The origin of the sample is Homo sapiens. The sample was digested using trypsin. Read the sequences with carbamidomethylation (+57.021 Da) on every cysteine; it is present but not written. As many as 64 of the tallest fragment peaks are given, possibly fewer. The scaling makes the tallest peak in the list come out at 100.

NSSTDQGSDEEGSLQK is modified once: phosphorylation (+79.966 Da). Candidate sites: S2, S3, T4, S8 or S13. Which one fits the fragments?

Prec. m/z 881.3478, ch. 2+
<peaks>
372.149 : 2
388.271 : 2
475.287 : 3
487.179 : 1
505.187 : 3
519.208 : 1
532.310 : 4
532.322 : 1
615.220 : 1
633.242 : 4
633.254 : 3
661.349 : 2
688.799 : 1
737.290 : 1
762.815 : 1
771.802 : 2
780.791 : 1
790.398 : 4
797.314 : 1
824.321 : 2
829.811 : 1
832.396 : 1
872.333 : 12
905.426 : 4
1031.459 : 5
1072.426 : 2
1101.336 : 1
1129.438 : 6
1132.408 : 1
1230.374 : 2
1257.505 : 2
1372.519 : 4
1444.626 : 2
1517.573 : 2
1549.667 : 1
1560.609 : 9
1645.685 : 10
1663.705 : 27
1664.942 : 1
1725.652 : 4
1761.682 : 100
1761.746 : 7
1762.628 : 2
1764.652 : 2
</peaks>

The site turns out to be S8: NSSTDQGS(ph)DEEGSLQK. Putting the modification on S8 matches b6 at 633.242, y10 at 1129.438 and y12 at 1372.519; putting it on T4 does not. The modification must be on S8, not on S3, to fit b6 at 633.242, y10 at 1129.438 and y12 at 1372.519. Putting the modification on S8 matches y5 at 532.310, y7 at 790.398 and y8 at 905.426; putting it on S13 does not.

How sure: 99%
Fragment assignments: p at 1761.682, p-H2O^2 at 872.333, y14 at 1560.609, y10 at 1129.438, y10-H3PO4 at 1031.459, y5 at 532.310, y7 at 790.398, b6 at 633.242, y12 at 1372.519, y8 at 905.426, b5 at 505.187, y4 at 475.287, b11 at 1230.374, y11 at 1257.505, y6 at 661.349, b15-H3PO4 at 1517.573, y15^2 at 824.321, y14-H2O^2 at 771.802, b4-H2O at 372.149, y9 at 1072.426, y15-H3PO4 at 1549.667, b11-H3PO4 at 1132.408, b10 at 1101.336, y13^2 at 737.290, b5-H2O at 487.179